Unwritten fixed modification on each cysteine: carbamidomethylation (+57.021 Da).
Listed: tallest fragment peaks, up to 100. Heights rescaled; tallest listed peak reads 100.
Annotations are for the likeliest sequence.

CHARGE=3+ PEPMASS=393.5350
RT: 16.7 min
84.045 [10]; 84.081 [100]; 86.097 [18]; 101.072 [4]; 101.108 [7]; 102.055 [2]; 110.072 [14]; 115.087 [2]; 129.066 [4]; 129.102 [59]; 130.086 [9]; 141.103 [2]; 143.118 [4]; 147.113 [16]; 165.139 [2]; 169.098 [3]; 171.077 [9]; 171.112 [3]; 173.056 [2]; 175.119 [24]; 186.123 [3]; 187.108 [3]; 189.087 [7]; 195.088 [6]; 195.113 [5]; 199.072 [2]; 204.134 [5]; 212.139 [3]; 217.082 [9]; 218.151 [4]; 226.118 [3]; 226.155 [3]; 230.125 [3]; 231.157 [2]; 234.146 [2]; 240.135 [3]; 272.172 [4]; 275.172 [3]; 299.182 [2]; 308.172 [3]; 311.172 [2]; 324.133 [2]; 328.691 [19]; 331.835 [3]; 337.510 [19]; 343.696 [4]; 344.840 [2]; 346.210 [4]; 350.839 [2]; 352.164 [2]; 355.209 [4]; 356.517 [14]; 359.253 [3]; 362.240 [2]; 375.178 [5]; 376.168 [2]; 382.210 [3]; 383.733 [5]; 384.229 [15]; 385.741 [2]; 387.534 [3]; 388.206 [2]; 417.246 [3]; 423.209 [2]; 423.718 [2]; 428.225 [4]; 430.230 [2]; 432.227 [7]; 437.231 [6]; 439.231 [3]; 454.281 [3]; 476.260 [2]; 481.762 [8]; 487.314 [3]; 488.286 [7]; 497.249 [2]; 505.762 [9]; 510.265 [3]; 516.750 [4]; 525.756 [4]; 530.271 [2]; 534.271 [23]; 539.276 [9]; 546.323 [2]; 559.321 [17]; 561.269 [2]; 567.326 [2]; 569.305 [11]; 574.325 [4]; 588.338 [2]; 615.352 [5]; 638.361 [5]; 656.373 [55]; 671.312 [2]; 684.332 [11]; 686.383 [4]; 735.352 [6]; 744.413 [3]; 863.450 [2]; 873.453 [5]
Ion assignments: 84.045: imm E-H2O, 84.081: imm K-NH3, 101.108: imm K, 102.055: imm E, 129.102: y(1)-H2O, 130.086: y(1)-NH3, 147.113: y(1), 189.087: a(2), 199.072: b(2)-H2O, 217.082: b(2), 234.146: y(2), 362.240: y(3), 387.534: p-H2O^3, 423.718: y(7)-NH3^2, 432.227: y(7)^2, 481.762: y(8)^2, 516.750: b(9)^2, 530.271: y(9)-H2O^2, 539.276: y(9)^2, 735.352: y(6), 863.450: y(7)
Candidate peptides:
1) TDVKEEDKSK - good
PTMs: none
Chemical formula: C48H83N13O21
Calculated mass: 1177.5826 Da
Precursor mass error: +0.4 ppm
Bonds covered: 7 of 9
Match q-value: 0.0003
Taxon: Homo sapiens
Observed mass: 1177.583 Da

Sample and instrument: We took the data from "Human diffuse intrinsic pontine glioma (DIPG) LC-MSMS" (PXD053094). The sample originates from Homo sapiens. Conditions of this sample: material: anti-Flag immunoprecipitate from whole-cell lysate; extract: Flag affinity pull-down, SDS-PAGE gel bands. Digestion was done with trypsin. The instrument was Q Exactive HF, and the fragmentation method was HCD.